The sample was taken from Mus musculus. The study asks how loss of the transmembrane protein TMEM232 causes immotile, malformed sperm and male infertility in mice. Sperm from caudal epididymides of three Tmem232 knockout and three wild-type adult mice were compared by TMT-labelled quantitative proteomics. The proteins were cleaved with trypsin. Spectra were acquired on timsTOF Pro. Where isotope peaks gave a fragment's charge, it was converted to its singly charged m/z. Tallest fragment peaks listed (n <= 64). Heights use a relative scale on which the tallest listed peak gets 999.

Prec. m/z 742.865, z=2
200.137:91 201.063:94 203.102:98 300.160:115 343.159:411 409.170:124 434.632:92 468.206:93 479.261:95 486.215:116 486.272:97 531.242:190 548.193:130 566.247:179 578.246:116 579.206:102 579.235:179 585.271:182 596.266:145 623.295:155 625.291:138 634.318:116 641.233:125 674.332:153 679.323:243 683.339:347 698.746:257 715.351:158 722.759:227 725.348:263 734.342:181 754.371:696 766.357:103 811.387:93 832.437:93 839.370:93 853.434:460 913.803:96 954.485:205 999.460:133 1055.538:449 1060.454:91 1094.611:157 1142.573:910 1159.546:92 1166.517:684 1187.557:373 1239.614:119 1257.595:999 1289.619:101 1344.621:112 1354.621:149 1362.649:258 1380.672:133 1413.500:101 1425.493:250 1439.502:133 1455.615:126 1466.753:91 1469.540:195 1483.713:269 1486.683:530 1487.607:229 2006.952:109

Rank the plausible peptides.
NLDSTTVAVHGEEI (99%)

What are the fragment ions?
200.137	a(2)
343.159	b(3)
531.242	b(5)
566.247	y(5)-H2O
683.339	y(6)
734.342	precursor-NH3²⁺
754.371	y(7)
853.434	y(8)
954.485	y(9)
1055.538	y(10)
1142.573	y(11)
1257.595	y(12)

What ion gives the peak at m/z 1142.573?
Assignment for m/z 1142.573: y(11), i.e. the last 11 residues (STTVAVHGEEI), charge 1+.

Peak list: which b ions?
b3 and b5.

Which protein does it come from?
Cysteine and glycine-rich protein 1 (Csrp1, P97315), residues 43 to 56.